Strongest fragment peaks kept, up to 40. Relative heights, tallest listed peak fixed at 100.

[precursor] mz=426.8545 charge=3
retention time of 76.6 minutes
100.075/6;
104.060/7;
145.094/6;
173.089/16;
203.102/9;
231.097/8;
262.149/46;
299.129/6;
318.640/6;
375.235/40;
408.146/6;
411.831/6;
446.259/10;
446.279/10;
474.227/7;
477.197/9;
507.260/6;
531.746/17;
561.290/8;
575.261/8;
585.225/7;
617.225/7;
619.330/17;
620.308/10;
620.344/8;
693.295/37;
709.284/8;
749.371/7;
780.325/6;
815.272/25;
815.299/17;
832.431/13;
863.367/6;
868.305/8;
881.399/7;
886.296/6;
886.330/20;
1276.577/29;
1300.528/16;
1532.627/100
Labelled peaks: y2 +SR at 262.149; y3 +I at 375.235; y4 +A at 446.279; y5 +D at 561.290; y7 +RD at 832.431; y8++ +D at 474.227; y9++ +D at 531.746; y10++ +S at 575.261; b5-H2O at 585.225; b7-H2O at 815.272; b7-H2O++ at 408.146; b8-H2O at 886.330
Plausible peptides:
1. ESDDRDDAISR - 99%
Modifications: none
Formula: C48H79N17O24
Calculated mass: 1277.5484 Da
Precursor error: -5.2 ppm
Explained intensity: 35%
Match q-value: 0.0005
Source protein: ATP synthase epsilon chain (atpC, P56084)
Organism: Helicobacter pylori
Precursor neutral mass: 1277.542 Da
Order taken from the database: R5-D6, S10-R11

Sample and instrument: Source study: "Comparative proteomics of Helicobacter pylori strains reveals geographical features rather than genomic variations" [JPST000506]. Conditions of this sample: organism: Helicobacter pylori. enzyme=trypsin.